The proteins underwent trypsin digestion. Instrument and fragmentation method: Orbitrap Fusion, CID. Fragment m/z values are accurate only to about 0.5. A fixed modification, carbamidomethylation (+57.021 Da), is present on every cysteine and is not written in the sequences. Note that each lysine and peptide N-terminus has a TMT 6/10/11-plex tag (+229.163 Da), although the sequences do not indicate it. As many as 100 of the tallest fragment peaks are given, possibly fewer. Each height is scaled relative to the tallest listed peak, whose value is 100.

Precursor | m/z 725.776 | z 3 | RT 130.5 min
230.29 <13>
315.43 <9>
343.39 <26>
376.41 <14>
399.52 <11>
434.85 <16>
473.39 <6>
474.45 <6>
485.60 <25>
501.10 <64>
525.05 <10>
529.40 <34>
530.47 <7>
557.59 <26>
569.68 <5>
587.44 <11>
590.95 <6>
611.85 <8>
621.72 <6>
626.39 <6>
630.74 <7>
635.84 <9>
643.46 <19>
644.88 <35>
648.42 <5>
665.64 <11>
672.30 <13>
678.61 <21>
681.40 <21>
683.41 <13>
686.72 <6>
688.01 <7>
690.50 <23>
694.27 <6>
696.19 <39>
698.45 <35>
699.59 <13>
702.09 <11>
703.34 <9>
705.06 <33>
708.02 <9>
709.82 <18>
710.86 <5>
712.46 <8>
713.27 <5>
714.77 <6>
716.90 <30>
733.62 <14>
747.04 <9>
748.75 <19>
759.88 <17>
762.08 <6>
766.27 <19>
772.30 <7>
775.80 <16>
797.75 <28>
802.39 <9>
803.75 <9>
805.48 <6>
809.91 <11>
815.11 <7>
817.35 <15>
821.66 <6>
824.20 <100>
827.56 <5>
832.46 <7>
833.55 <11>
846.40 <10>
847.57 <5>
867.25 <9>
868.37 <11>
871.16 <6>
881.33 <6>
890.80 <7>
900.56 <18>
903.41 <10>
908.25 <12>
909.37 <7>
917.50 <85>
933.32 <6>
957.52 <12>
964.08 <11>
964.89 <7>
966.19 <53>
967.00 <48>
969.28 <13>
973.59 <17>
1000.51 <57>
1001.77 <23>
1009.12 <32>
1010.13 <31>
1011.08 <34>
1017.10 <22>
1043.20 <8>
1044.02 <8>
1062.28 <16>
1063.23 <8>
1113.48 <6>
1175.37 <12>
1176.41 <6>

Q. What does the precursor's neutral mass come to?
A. Multiplying (m/z − 1.00728) by 3 gives a neutral mass of 2174.306 Da.

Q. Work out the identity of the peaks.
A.
m/z 376.41: y1 +K
m/z 733.62: y2 +K
m/z 832.46: y3 +V
m/z 1000.51: y5 +PA
m/z 557.59: y6(2+) +L
m/z 665.64: y8(2+) +SE
m/z 747.04: y9(2+) +Y
m/z 775.80: y10(2+) +G
m/z 824.20: y11(2+) +P
m/z 917.50: y12(2+) +W
m/z 343.39: b1 +I
m/z 529.40: b2 +W
m/z 626.39: b3 +P
m/z 683.41: b4 +G
m/z 846.40: b5 +Y
m/z 900.56: b12(2+)
m/z 530.47: b2 M+1
m/z 847.57: b5 M+1

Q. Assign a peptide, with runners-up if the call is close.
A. IWPGYSELPAVKK
Assignment confidence: firm

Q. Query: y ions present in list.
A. y1, y2, y3, y5, y6, y8, y9, y10, y11 and y12.

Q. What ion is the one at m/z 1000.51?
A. m/z 1000.51, ion y5, the last 5 residues (PAVKK), charge 1+.

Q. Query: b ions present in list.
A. b1, b2, b3, b4, b5 and b12.